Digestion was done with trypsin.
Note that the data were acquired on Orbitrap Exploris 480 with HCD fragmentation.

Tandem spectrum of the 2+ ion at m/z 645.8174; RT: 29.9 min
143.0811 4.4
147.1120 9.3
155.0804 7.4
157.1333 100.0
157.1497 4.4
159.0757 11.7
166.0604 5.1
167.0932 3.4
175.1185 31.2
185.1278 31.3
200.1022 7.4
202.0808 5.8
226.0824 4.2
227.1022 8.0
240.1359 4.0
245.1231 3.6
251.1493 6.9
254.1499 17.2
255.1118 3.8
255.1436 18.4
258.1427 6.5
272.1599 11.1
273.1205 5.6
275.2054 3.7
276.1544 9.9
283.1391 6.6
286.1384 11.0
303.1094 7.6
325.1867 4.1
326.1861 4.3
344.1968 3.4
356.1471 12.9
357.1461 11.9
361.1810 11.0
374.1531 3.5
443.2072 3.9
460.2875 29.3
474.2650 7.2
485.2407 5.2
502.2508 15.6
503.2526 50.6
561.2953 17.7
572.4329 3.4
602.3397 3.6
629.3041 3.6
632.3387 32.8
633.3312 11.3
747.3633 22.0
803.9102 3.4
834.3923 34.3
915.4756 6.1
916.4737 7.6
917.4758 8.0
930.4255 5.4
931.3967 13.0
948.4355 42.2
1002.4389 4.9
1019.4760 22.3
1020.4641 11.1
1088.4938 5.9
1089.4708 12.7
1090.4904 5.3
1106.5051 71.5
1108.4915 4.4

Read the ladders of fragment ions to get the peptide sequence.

The precursor ion at m/z 645.8174 carries charge 2+, so its neutral mass is 1289.620 Da.

The y-ion series, read from the C-terminus, with a start of 19.018 (water plus a proton):
y1 175.1185: +156.1007 = R
y(n) 361.1810: +186.0625 = tentatively W, or A + D, or E + G, order unknown
y(n) 474.2650: +113.0840 = L/I
y(n) 561.2953: +87.0303 = S
y(n) 632.3387: +71.0434 = A
y(n) 747.3633: +115.0246 = D
y(n) 834.3923: +87.0290 = S
y(n) 948.4355: +114.0432 = N
y(n) 1019.4760: +71.0405 = A
y(n) 1106.5051: +87.0291 = S
The whole peptide (MH+) lies 184.12 above the last y ion, matching tentatively A + L/I, order unknown

Series: b; read from: N-terminus; start: a proton (1.007):
b2 185.1278: +184.1205 = tentatively A + L/I, order unknown
b3 272.1599: +87.0321 = S

What the steps support is <184.1205>SANSDASL<186.0625>R; they leave the rest open. L stands for leucine or isoleucine, which have the same mass.

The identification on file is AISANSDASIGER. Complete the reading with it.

The gap of 184.1205 is AI, calculated 184.121.
The gap of 186.0625 is GE, calculated 186.064.
The whole peptide comes to 1289.621 Da, against 1289.620 measured.

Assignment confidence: confident
Interpreted peaks: 157.1333: a2; 159.0757: int(SA); 175.1185: y1; 185.1278: b2; 202.0808: int(NS); 240.1359: int(SIG-H2O); 254.1499: b3-H2O; 258.1427: int(SIG); 272.1599: b3; 273.1205: int(SAN); 325.1867: b4-H2O; 361.1810: y3; 474.2650: y4; 561.2953: y5; 632.3387: y6; 747.3633: y7; 834.3923: y8; 930.4255: y9-H2O; 948.4355: y9; 1002.4389: y10-NH3; 1019.4760: y10; 1088.4938: y11-H2O; 1089.4708: y11-NH3; 1106.5051: y11